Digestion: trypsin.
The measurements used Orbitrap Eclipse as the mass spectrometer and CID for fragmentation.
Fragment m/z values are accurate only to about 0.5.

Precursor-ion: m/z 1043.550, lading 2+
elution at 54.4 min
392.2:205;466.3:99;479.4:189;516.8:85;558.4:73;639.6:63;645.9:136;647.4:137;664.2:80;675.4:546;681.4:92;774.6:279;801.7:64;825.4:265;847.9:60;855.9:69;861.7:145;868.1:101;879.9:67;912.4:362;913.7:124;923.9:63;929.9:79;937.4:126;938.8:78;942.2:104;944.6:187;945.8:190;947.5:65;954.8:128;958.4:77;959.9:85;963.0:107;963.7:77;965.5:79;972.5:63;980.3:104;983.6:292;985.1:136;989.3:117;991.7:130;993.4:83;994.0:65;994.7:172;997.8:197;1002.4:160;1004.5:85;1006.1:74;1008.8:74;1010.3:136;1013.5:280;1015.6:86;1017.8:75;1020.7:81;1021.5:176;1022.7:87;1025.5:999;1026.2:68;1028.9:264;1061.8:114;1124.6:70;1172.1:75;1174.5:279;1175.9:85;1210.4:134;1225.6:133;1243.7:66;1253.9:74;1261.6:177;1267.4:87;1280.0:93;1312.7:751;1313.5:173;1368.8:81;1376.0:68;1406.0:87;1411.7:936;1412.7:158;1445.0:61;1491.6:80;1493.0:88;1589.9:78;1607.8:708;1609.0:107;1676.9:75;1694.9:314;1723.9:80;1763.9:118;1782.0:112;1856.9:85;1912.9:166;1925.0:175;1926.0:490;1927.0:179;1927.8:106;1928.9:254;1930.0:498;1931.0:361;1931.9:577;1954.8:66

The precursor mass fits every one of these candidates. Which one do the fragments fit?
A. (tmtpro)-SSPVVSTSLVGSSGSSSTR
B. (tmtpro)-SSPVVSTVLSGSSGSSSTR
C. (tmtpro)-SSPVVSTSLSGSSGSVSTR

It's B: (tmtpro)-SSPVVSTVLSGSSGSSSTR. Ion matches (b and y): 19 for A, 23 for B and 14 for C.

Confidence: high
Peak assignments:
392.2 → b1
479.4 → b2
558.4 → b3-H2O
647.4 → a4
675.4 → b4
681.4 → y7
774.6 → b5
825.4 → y9
847.9 → y18^2
861.7 → b6
912.4 → y10
944.6 → b7-H2O
1025.5 → y11
1124.6 → y12
1225.6 → y13
1243.7 → b10-H2O
1261.6 → b10
1312.7 → y14
1313.5 → y14 iso1
1411.7 → y15
1412.7 → y15 iso1
1589.9 → y17-H2O
1607.8 → y17
1609.0 → y17 iso1
1676.9 → y18-H2O
1694.9 → y18
1723.9 → b16